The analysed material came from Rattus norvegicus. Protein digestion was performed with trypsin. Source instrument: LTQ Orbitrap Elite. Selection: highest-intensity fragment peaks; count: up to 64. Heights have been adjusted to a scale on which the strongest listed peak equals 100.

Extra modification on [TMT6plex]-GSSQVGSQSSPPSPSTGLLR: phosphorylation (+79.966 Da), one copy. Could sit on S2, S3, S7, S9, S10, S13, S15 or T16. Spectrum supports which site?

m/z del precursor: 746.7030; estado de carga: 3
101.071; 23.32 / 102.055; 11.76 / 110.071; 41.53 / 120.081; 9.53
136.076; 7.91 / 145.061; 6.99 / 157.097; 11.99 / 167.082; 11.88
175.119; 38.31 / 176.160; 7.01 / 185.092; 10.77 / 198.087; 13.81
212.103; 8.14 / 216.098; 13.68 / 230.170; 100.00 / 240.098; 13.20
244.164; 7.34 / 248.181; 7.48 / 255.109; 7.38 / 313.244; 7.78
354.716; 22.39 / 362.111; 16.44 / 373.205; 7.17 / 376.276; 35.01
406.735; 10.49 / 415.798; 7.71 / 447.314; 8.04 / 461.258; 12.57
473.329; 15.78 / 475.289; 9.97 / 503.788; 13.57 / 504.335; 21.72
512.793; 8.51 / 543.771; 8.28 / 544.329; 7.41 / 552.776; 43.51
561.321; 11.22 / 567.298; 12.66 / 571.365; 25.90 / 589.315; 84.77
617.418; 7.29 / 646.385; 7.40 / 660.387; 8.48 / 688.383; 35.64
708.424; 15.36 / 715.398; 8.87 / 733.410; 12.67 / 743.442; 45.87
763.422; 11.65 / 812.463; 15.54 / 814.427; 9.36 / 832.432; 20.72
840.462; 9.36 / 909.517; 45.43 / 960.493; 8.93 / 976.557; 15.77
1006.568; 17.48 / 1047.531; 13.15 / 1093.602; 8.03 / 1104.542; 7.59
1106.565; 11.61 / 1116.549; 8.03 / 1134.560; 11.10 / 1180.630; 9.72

Checked against y6 at 646.385 and y7 at 743.442: S13 fits, no fit for S15. There is a fit between y10^2 at 552.776, y10 at 1104.542 and b10 at 1134.560 and S13, and none between y10^2 at 552.776, y10 at 1104.542 and b10 at 1134.560 and S10. The fragment evidence, y6 at 646.385 and y7 at 743.442, agrees with S13 but not with T16. [TMT6plex]-GSSQVGSQSSPPS[Phospho]PSTGLLR, with S13 as the site.

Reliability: firm, 99%
Annotation: immonium Q = 101.071; internal GS = 145.061; internal VG = 157.097; internal SP-18 = 167.082; y1 = 175.119; internal SP = 185.092; internal SQ-18 = 198.087; internal SQ = 216.098; whole tag = 230.170; internal PPS[Phospho] = 362.111; y8-98^2 = 406.735; b3 = 461.258; y10-98^2 = 503.788; y10-18^2 = 543.771; y10^2 = 552.776; a4 = 561.321; b4 = 589.315; y6 = 646.385; a5 = 660.387; b5 = 688.383; y7 = 743.442; y8-98 = 812.463; b7-18 = 814.427; b7 = 832.432; y9-98 = 909.517; b8 = 960.493; y10-98 = 1006.568; b9 = 1047.531; y11-98 = 1093.602; y10 = 1104.542; a10 = 1106.565; b10-18 = 1116.549; b10 = 1134.560; y12-98 = 1180.630